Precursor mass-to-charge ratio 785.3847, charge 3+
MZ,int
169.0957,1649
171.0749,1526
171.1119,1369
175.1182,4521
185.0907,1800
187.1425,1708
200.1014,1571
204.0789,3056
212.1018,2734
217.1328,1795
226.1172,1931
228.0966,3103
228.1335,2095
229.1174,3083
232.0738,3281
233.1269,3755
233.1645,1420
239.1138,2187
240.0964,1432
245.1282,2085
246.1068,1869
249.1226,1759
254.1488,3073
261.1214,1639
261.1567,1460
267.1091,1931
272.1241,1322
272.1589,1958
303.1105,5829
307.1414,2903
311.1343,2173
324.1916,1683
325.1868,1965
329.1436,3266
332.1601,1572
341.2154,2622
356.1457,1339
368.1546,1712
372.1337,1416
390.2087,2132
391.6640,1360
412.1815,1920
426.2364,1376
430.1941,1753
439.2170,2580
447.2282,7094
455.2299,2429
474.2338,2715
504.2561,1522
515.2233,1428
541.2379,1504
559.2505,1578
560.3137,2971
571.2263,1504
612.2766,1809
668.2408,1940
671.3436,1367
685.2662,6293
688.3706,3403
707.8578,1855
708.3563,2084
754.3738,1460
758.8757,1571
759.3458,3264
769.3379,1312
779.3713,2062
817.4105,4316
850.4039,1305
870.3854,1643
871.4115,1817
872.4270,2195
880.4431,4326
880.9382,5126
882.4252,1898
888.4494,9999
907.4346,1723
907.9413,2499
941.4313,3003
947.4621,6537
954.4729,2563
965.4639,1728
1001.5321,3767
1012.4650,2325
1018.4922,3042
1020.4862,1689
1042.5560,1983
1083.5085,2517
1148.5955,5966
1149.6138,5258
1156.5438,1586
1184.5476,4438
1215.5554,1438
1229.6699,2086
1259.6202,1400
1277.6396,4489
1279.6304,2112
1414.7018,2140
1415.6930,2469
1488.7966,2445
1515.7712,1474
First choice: TGSTTFPFTHEFIAEQLGSQR
Match probability: 0.99
Mods: none; Elemental formula: C105H156N28O34; Precursor error: -0.7 ppm; Explained intensity: 36%; Cleavages seen: 13 of 20; From protein: Putative Transcriptional regulator, Crp/Fnr family (NITMOv2_3278, A0A0K2GFE2); Position in protein: 161-181; Organism: Nitrospira moscoviensis; Measured neutral mass: 2353.132 Da; Stretches of unproven order: T1-S3, T4-F6, P7-T9, S19-Q20
Fragment annotation:
y1 175.1182
y3 390.2087
y4 447.2282
y5 560.3137
y6 688.3706
y7 817.4105
y8 888.4494
y9 1001.5321
y10 1148.5955
y11 1277.6396
y12 1414.7018
y12^2 707.8578
y15^2 880.4431
b3 246.1068
y6-NH3 671.3436
y8-NH3 871.4115
y11-H2O 1259.6202
b3-H2O 228.0966
b4-H2O 329.1436
b5-H2O 430.1941
precursor-H2O^3 779.3713
int THE 368.1546
int FTHE 515.2233
int PFTHE 612.2766
int PFTHEF 759.3458
y12^2 isotope 708.3563
y15^2 isotope 880.9382
y12 isotope 1415.6930
Probable co-eluting peptide: GITITAAATTC(cam)FWR, 2+, precursor 784.90. Ions: b2 171.1119, b3 272.1589, y5 769.3379, y6 870.3854, y7 941.4313, y8 1012.4650, y10 1184.5476

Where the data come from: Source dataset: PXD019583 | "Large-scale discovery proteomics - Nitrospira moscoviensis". This one is from Nitrospira moscoviensis. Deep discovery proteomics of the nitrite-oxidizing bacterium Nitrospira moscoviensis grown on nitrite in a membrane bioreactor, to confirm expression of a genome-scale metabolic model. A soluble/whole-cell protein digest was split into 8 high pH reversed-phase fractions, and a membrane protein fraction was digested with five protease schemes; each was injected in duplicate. Experimental condition: run type: fraction series; strain: M-1; genome: NZ_CP011801.1; material: cells; medium: NOB mineral salts medium with nitrite; setting: membrane bioreactor, steady state; extract: soluble protein fraction, high pH reversed-phase fractionated; fraction: high pH fraction 8. enzyme=trypsin. The instrument was Q Exactive.